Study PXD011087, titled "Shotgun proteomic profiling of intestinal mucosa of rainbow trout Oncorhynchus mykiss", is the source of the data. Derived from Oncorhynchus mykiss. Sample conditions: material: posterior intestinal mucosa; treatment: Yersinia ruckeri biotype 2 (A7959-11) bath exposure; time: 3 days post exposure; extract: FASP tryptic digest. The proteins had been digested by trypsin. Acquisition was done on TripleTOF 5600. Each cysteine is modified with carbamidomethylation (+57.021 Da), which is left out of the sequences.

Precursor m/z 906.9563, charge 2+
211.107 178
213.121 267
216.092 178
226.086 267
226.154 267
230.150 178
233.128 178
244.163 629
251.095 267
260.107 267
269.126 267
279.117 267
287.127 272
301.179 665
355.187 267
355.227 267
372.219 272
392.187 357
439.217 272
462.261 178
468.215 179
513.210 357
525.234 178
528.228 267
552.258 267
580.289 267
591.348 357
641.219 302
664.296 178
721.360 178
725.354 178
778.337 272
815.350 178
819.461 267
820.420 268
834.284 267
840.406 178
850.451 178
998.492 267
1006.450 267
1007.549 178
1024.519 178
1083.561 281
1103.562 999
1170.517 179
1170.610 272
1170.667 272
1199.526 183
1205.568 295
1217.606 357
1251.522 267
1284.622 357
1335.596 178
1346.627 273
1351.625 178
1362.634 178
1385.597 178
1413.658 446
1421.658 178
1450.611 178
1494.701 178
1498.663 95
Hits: {"ATNLENSTYDLYAIPK": "90%"}
Modifications: none
Formula: C81H125N19O28
Calculated mass: 1811.8941 Da
Error: +2.2 ppm
Explained intensity: 22%
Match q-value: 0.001
From protein: Coatomer subunit alpha (LOC110530568, A0A8C7RB55)
Taxon: Oncorhynchus mykiss
Observed mass: 1811.898 Da
Residues the ladder does not order: A1-N3, T8-Y9, D10-L11, A13-I14, P15-K16
Annotated peaks:
mz,ion
244.163,y2
591.348,y5
819.461,y7
1083.561,y9
1170.610,y10
1284.622,y11
1413.658,y12
287.127,b3
1385.597,b12
226.154,y2-H2O
269.126,b3-H2O